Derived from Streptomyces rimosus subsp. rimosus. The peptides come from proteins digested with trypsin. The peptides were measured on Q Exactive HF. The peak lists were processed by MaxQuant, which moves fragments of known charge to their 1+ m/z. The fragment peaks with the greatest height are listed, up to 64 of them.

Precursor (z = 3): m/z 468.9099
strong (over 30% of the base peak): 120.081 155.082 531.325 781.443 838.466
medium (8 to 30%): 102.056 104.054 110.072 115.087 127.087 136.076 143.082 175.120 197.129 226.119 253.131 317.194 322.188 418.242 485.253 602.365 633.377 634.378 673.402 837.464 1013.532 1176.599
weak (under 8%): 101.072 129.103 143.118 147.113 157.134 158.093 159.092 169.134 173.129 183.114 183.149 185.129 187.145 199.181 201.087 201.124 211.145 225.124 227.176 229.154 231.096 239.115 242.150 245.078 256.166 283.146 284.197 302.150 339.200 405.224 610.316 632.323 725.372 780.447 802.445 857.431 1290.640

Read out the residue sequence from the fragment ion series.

At charge 3+, a precursor m/z of 468.9099 gives a neutral mass of 1403.708 Da.

With water plus a proton (19.018) as the starting point, the y ladder from the C-terminus reads:
y1 175.120: +156.102 = R
y3 317.194: +142.074 = a gap consistent with A + A
y4 418.242: +101.048 = T
y5 531.325: +113.083 = L/I
y6 602.365: +71.040 = A
y7 673.402: +71.037 = A
y8 802.445: +129.043 = E
MH+ - last y ion: 602.27 = an open gap

Start at 1.007 (a proton) and follow the b series from the N-terminus:
b2 143.082: +142.075 = a gap consistent with A + A
b3 242.150: +99.068 = V

From b 242.150, y 802.445 and the neutral mass: 361.13 = an open gap

Reading, N- to C-terminus: (142.075 Da)V(361.13 Da)EAALT(142.074 Da)R (unresolved stretches are given as masses). Mass does not tell L from I, so L stands for either.

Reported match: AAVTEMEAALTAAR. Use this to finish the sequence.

AA accounts for the 142.075 gap (calc. 142.074).
TEM accounts for the 361.13 gap (calc. 361.131).
AA accounts for the 142.074 gap (calc. 142.074).
The peptide's calculated mass is 1403.708 Da.

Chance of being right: 0.99
Assigned peaks: 102.056 = immonium E, 104.054 = immonium M, 115.087 = a2, 143.082 = b2, 158.093 = y1-NH3, 175.120 = y1, 242.150 = b3, 256.166 = int. AAL, 317.194 = y3, 418.242 = y4, 531.325 = y5, 602.365 = y6, 673.402 = y7, 802.445 = y8